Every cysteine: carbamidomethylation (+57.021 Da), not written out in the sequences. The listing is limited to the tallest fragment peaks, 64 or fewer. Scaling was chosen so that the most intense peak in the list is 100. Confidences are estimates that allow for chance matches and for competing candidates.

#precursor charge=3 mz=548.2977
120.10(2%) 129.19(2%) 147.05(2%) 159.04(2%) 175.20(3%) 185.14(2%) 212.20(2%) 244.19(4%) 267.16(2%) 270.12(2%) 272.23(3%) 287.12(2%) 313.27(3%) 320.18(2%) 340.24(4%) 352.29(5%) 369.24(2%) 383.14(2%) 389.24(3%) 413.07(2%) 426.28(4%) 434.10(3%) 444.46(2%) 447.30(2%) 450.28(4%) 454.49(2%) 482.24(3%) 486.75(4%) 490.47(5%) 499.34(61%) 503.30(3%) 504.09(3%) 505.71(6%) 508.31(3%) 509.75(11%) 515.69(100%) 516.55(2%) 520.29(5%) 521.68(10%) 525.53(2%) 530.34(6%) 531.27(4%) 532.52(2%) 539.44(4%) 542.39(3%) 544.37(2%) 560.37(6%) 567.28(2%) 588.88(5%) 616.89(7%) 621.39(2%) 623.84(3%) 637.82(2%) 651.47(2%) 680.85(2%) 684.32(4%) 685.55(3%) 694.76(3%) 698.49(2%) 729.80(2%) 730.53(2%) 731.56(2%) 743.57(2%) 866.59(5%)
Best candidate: RSS(ph)LPRPSSILPPR, 0.85; or RS(ph)SLPRPSSILPPR, 0.10
Too few site-determining ions to place the modification firmly.
Elemental formula: C68H120N23O22P | Matched intensity: 42% | Cleavages seen: 7 of 13 | Protein: Microtubule-associated protein 2 (MAP2, P11137) | Location: 1538-1551 | Stretches of unproven order: R1-S2, P5-R6, P7-I10, L11-P12
Peak annotations (first sequence):
parent-H3PO4^3	515.69
y11^2	616.89
y10^2	560.37
y8	866.59
b11-H3PO4^2	588.88
b2	244.19
b6-H3PO4^2	340.24
b4-H3PO4	426.28
y2	272.23
y4	482.24
b3-H3PO4	313.27
y1	175.20
a1	129.19
a3	383.14

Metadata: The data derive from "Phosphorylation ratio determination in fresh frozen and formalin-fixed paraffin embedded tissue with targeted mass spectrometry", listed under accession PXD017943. Source species: Homo sapiens. The instrument was Orbitrap Fusion Lumos. Fragment masses are of low resolution, good to about 0.5 m/z.